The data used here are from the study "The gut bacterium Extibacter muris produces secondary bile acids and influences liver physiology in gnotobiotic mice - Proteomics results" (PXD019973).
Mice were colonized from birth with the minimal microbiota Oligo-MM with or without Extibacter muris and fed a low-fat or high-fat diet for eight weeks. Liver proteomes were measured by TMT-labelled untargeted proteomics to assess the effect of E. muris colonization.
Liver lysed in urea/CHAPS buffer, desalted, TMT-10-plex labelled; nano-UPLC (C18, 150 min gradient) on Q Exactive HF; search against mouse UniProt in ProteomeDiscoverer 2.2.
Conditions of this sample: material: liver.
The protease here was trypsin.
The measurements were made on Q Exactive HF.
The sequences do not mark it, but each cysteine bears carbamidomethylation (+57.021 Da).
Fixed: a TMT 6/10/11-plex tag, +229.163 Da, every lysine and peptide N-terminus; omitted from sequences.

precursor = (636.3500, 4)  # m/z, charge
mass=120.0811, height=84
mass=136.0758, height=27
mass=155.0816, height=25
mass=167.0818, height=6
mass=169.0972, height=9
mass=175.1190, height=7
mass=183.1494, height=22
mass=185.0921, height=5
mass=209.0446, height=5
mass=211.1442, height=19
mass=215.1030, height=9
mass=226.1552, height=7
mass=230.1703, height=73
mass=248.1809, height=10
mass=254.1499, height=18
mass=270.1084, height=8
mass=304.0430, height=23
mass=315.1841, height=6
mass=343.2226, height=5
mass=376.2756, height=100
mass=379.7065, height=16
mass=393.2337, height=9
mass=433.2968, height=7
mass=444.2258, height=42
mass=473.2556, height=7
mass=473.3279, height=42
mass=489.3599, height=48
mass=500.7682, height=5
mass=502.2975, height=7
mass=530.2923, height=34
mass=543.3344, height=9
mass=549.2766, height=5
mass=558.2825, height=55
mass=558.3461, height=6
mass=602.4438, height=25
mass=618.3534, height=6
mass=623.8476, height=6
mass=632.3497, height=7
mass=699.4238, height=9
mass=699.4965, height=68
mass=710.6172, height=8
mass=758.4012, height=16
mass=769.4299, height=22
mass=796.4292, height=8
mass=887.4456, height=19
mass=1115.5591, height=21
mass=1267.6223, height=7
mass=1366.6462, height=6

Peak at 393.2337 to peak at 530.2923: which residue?
The gap amounts to 137.0586; the matching residue is histidine (H) at residue mass 137.0589.

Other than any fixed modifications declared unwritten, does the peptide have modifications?
No modifications to list.

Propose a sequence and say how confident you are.
YHVEELDPGVVDNFPLLK 0.90

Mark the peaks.
y1 = 376.2756 | y2 = 489.3599 | y3 = 602.4438 | y4 = 699.4965 | b1 = 393.2337 | b2 = 530.2923 | b3++ = 315.1841 | b4 = 758.4012 | b4++ = 379.7065 | b5 = 887.4456 | b5++ = 444.2258 | b6++ = 500.7682 | b7 = 1115.5591 | b7++ = 558.2825 | b7-H2O++ = 549.2766 | a2 = 502.2975 | int(PG) = 155.0816 | int(PL-CO) = 183.1494 | int(PL) = 211.1442 | int(VD) = 215.1030 | int(PGV) = 254.1499 | int(DPG) = 270.1084 | imm F = 120.0811 | imm Y = 136.0758 | whole tag = 230.1703

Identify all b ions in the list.
b1, b2, b3, b4, b5, b6 and b7.

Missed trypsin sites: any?
None.

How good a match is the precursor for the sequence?
The calculated m/z equals 636.3544; accordingly, the error equals -6.9 ppm.